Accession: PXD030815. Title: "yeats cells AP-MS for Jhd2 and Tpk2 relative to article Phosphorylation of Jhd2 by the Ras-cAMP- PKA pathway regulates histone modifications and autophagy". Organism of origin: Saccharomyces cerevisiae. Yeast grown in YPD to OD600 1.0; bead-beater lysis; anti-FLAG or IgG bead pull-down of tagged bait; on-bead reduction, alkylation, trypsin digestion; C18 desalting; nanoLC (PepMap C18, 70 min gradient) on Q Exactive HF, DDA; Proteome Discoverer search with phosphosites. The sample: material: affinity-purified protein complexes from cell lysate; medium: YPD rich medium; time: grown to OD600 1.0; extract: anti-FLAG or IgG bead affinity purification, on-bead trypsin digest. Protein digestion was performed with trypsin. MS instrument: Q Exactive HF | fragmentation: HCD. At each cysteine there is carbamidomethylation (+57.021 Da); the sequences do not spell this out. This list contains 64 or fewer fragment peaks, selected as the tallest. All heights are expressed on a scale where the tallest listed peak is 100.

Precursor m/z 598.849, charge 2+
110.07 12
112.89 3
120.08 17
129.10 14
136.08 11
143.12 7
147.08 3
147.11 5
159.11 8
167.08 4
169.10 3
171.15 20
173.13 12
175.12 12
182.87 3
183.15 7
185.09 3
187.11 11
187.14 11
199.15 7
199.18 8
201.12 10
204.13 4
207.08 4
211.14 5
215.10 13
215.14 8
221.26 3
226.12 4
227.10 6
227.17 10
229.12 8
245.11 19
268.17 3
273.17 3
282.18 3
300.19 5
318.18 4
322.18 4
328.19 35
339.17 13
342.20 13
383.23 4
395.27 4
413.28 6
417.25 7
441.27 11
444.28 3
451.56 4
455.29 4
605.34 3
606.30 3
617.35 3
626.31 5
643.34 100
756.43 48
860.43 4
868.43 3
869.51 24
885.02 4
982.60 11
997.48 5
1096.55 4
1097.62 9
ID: VDLLLPELER [99%]
PTMs: none; Molecular formula: C54H93N13O17; Source protein: eIF-2-alpha kinase activator GCN1 (GCN1, P33892); Species: Saccharomyces cerevisiae; Cleavage: one end was not made by the enzyme; Order not fixed by the main ion series: P6-E7, L8-E9
Annotation:
643.34  y_5
756.43  y_6
328.19  b_3
869.51  y_7
342.20  int. DLL
215.10  b_2
175.12  y_1
441.27  b_4
187.11  a_2
982.60  y_8
201.12  int. DL-CO
227.17  int. LL
1097.62  y_9
199.18  int. LL-CO
229.12  int. DL
183.15  int. LP-CO
417.25  y_3
227.10  int. PE
300.19  a_3
211.14  int. LP
626.31  y_5-NH3
455.29  int. DLLL
322.18  y_5++